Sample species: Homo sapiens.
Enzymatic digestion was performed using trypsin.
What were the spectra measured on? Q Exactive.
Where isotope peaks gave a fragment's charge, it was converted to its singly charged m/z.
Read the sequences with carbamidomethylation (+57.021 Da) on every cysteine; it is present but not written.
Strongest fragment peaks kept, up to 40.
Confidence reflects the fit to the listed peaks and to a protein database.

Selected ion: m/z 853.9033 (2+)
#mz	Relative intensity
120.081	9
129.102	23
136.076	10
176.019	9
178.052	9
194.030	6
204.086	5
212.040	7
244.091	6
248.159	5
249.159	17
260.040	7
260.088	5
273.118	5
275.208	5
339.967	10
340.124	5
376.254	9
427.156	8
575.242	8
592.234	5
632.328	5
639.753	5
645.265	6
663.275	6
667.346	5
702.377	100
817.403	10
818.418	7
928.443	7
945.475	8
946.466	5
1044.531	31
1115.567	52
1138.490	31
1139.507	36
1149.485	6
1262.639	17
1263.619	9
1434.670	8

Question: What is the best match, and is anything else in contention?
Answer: GDSGGAFAVQDPNDKTK
P(correct): 99%
Close rivals: none

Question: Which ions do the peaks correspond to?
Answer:
120.081: imm(F)
129.102: y1-H2O
244.091: internal QD
248.159: y2
260.088: b3
273.118: internal SGGA
376.254: y3
427.156: b6-H2O
592.234: b7
645.265: b8-H2O
663.275: b8
667.346: y12++
702.377: y6
817.403: y7
928.443: y8-NH3
945.475: y8
1044.531: y9
1115.567: y10
1262.639: y11

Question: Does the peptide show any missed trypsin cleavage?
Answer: It contains 1, located after K15.

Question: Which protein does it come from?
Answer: Complement C1s subcomponent (C1S, P09871), residues 630 to 646.

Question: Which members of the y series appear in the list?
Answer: y2, y3, y6, y7, y8, y9, y10, y11 and y12.

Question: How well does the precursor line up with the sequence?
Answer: The calculated m/z is 853.9026, so the error is +0.8 ppm.